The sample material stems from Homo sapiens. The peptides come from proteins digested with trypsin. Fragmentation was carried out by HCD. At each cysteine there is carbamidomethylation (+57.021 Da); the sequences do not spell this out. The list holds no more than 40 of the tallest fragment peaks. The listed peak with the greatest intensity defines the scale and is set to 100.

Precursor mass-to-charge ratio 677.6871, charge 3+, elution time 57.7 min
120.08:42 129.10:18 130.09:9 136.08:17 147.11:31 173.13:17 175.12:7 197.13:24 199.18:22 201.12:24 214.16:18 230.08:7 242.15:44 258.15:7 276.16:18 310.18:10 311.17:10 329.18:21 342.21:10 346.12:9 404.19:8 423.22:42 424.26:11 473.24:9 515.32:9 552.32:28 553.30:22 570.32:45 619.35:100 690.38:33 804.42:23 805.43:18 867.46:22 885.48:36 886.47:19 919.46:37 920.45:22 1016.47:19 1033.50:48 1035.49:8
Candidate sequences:
#1 QLSIQISDINDNAPVFEK [0.99]
PTMs: none | Chemical formula: C89H143N23O31 | Error: +3.7 ppm | Intensity explained: 84% | Taxon: Homo sapiens | Precursor neutral mass: 2030.039 Da | Residues the ladder does not order: Q1-L2, I4-Q5, I6-D8, P14-V15
Interpreted peaks:
120.08	Imm-F
129.10	y(1)-H2O
130.09	y(1)-NH3
147.11	y(1)
173.13	internal LS-CO
197.13	internal PV
201.12	internal LS
214.16	a(2)
230.08	internal ND
242.15	b(2)
258.15	y(2)-H2O
276.16	y(2)
310.18	y(5)++
311.17	b(3)-H2O
329.18	b(3)
423.22	y(3)
424.26	b(4)-H2O
473.24	internal PVFE
552.32	b(5)-H2O
553.30	b(5)-NH3
570.32	b(5)
619.35	y(5)
690.38	y(6)
804.42	y(7)
867.46	b(8)-H2O
885.48	b(8)
919.46	y(8)
1016.47	y(9)-NH3
1033.50	y(9)